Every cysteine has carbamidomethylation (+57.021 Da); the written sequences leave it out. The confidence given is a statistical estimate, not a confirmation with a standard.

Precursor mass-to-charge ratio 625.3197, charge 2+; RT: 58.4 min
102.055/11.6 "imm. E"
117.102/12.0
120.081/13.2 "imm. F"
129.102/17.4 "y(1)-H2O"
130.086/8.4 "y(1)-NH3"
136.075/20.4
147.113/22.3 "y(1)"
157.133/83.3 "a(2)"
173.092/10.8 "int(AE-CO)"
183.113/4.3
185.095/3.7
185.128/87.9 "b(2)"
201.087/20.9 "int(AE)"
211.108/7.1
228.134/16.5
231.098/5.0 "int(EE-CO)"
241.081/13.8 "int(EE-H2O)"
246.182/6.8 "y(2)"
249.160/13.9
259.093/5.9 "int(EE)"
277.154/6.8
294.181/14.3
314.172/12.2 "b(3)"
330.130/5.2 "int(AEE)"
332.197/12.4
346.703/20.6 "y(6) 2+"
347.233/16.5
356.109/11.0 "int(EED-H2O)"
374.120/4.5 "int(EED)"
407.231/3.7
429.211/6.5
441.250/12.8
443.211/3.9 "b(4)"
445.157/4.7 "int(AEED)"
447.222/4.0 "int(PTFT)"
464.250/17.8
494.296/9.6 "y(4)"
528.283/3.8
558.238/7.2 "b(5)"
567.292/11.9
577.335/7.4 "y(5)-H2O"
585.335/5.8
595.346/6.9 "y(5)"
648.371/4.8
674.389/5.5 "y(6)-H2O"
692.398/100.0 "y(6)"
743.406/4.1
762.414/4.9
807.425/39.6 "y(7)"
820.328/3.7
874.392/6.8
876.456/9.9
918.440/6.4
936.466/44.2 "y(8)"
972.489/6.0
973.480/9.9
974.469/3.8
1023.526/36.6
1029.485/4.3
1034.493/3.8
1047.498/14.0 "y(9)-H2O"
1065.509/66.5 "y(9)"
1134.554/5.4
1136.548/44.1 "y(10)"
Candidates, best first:
* LAEEDPTFTVK, near certain, 99%
Modifications: none; Matched intensity: 70%; Cleavages seen: 9 of 10; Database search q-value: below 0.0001; Neutral mass: 1248.625 Da

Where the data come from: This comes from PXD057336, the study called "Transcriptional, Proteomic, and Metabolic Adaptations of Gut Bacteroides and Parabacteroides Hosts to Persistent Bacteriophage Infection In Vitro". The enzyme used for digestion was trypsin. Mass spectrometer Orbitrap Exploris 480, fragmentation HCD.